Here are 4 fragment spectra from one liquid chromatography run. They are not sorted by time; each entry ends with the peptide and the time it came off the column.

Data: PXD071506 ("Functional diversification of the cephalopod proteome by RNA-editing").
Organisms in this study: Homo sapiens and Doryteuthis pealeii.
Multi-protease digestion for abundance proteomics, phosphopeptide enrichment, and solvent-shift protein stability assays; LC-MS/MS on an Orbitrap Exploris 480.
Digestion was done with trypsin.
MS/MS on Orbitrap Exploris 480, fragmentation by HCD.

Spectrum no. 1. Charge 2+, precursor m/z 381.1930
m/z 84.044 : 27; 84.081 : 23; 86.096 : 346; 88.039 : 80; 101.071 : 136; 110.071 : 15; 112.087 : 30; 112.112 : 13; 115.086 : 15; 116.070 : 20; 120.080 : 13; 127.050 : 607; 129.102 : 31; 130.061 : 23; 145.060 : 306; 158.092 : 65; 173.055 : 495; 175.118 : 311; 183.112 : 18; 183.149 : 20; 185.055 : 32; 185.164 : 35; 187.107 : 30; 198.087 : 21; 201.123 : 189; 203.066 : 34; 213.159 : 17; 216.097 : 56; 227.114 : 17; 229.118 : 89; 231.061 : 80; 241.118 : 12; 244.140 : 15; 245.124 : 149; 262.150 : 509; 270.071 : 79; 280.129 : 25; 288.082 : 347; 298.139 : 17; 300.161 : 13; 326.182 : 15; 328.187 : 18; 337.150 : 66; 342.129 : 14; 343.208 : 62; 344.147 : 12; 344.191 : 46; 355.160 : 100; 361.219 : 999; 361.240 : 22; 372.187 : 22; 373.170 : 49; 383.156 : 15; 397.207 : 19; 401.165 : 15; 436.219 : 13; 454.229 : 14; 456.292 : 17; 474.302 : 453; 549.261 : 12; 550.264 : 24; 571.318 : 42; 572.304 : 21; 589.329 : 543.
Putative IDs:
#1 GDDLVSR	near certain
Fragment annotation: Imm-L/I (86.096) | Imm-D (88.039) | Imm-R-NH3 (112.087) | a2 (145.060) | y1-NH3 (158.092) | b2 (173.055) | y1 (175.118) | LV-CO internal (185.164) | VS internal (187.107) | DL-CO internal (201.123) | DD-CO internal (203.066) | LV internal (213.159) | DL internal (229.118) | DD internal (231.061) | y2-H2O (244.140) | y2-NH3 (245.124) | y2 (262.150) | b3-H2O (270.071) | b3 (288.082) | DLV internal (328.187) | y3-H2O (343.208) | DDL internal (344.147) | y3-NH3 (344.191) | y3 (361.219) | prec-H2O^2+ (372.187) | a4 (373.170) | b4-H2O (383.156) | b4 (401.165) | y4-H2O (456.292) | y4 (474.302) | y5-H2O (571.318) | y5-NH3 (572.304) | y5 (589.329)
RT: 23.8 min

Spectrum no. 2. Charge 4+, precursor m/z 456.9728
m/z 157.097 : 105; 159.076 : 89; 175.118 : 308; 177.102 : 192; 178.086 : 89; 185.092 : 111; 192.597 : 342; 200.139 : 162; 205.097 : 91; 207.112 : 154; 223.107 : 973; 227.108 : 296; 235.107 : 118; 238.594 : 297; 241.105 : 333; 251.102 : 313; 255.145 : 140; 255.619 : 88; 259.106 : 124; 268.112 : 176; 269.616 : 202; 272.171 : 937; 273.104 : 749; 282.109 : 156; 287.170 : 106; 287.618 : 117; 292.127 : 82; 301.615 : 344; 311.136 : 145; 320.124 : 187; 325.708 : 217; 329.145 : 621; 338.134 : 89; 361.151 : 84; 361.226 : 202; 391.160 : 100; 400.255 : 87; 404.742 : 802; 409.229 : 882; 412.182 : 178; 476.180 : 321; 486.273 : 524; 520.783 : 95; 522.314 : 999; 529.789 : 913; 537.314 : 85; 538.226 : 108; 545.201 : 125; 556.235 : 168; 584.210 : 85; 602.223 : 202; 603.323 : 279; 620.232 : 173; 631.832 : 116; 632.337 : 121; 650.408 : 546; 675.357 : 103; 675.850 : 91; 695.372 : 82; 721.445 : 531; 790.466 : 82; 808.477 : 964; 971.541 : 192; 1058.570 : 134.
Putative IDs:
#1 PSSGM[+15.9949]SGFSYSAKIHPR	near certain
Fragment annotation: a2 (157.097) | SA internal (159.076) | y1 (175.118) | GF-CO internal (177.102) | b2 (185.092) | AK internal (200.139) | GF internal (205.097) | FS-CO internal (207.112) | SY-CO internal (223.107) | FS internal (235.107) | SY internal (251.102) | y2-NH3 (255.145) | y2 (272.171) | SAK internal (287.170) | SGF internal (292.127) | b4-H2O (311.136) | SYS-H2O internal (320.124) | y5^2+ (325.708) | b4 (329.145) | SYS internal (338.134) | y6^2+ (361.226) | SAKI internal (400.255) | y7^2+ (404.742) | y3 (409.229) | b5-CH4SO (412.182) | b5 (476.180) | y8^2+ (486.273) | y9-H2O^2+ (520.783) | y4 (522.314) | y9^2+ (529.789) | b6-H2O (545.201) | b7-CH4SO (556.235) | b7-H2O (602.223) | y10^2+ (603.323) | b7 (620.232) | y11^2+ (631.832) | y11^2+ isotope (632.337) | y5 (650.408) | y12^2+ (675.357) | y6 (721.445) | y7-H2O (790.466) | y7 (808.477) | y8 (971.541) | y9 (1058.570)
RT: 40.5 min

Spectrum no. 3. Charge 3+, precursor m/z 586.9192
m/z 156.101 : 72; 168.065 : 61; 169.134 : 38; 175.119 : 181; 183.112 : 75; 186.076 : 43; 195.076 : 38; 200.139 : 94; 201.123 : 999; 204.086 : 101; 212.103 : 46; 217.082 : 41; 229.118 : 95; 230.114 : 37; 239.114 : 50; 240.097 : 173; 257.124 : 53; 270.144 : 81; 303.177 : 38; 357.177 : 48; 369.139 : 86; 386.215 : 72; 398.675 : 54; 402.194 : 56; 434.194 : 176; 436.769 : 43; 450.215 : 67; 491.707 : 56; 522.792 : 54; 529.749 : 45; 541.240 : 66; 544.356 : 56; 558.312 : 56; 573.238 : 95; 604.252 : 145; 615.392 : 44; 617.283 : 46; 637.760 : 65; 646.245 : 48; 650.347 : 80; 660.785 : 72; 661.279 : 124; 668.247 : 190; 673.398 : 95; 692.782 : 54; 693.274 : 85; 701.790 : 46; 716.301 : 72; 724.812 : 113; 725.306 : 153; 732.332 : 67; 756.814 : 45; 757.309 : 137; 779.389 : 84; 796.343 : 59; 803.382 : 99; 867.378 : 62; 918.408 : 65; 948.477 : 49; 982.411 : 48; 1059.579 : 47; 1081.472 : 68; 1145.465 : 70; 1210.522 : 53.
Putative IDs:
#1 DIQQEYDAKCDQM[+15.9949]R	near certain
Fragment annotation: y1 (175.119) | AK internal (200.139) | a2 (201.123) | b2 (229.118) | QQ internal (257.124) | b3 (357.177) | y3-CH4SO (386.215) | y6^2+ (398.675) | y7-CH4SO^2+ (402.194) | y7^2+ (434.194) | y3 (450.215) | y8^2+ (491.707) | y9-CH4SO^2+ (541.240) | y9^2+ (573.238) | y5-CH4SO (604.252) | y10^2+ (637.760) | y5 (668.247) | y11-H2O^2+ (692.782) | y11-NH3^2+ (693.274) | y11^2+ (701.790) | y12-H2O^2+ (756.814) | y12-NH3^2+ (757.309) | y6 (796.343) | y7-CH4SO (803.382) | y7 (867.378) | y8-CH4SO (918.408) | y8 (982.411) | y9-CH4SO (1081.472) | y9 (1145.465)
RT: 41.8 min

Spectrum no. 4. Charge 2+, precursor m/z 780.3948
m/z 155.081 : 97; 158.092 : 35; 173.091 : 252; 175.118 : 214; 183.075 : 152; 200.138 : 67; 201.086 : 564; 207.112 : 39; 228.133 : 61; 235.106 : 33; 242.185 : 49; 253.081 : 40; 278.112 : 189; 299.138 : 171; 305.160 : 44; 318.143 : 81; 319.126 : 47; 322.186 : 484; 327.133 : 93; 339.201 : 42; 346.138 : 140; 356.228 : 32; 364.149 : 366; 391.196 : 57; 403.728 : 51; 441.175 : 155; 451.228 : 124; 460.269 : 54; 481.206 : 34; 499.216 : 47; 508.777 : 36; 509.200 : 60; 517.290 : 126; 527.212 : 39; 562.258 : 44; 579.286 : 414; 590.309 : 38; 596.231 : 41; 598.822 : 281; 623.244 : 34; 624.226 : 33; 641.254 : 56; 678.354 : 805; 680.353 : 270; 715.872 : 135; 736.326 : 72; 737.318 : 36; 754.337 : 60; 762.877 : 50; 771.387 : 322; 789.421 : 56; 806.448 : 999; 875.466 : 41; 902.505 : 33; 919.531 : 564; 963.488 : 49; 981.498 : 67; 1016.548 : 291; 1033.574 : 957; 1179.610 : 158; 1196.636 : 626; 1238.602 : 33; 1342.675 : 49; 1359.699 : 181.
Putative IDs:
#1 EAYYNLKVQEFR	near certain
Fragment annotation: y1-NH3 (158.092) | a2 (173.091) | y1 (175.118) | b2-H2O (183.075) | NL-CO internal (200.138) | b2 (201.086) | AY-CO internal (207.112) | NL internal (228.133) | AY internal (235.106) | LK internal (242.185) | YN internal (278.112) | YY-CO internal (299.138) | y2-NH3 (305.160) | y2 (322.186) | YY internal (327.133) | b3-H2O (346.138) | NLK internal (356.228) | b3 (364.149) | YNL internal (391.196) | y6^2+ (403.728) | YYN internal (441.175) | y3 (451.228) | y7^2+ (460.269) | a4 (499.216) | y8-NH3^2+ (508.777) | b4-H2O (509.200) | y8^2+ (517.290) | b4 (527.212) | y4-NH3 (562.258) | y4 (579.286) | y9-NH3^2+ (590.309) | y9^2+ (598.822) | b5-H2O (623.244) | b5-NH3 (624.226) | b5 (641.254) | y5 (678.354) | y10^2+ (680.353) | y11^2+ (715.872) | b6-H2O (736.326) | b6-NH3 (737.318) | b6 (754.337) | prec-H2O^2+ (771.387) | y6-NH3 (789.421) | y6 (806.448) | y7-NH3 (902.505) | y7 (919.531) | b8-H2O (963.488) | b8 (981.498) | y8-NH3 (1016.548) | y8 (1033.574) | y9-NH3 (1179.610) | y9 (1196.636) | b10 (1238.602) | y10-NH3 (1342.675) | y10 (1359.699)
RT: 80.2 min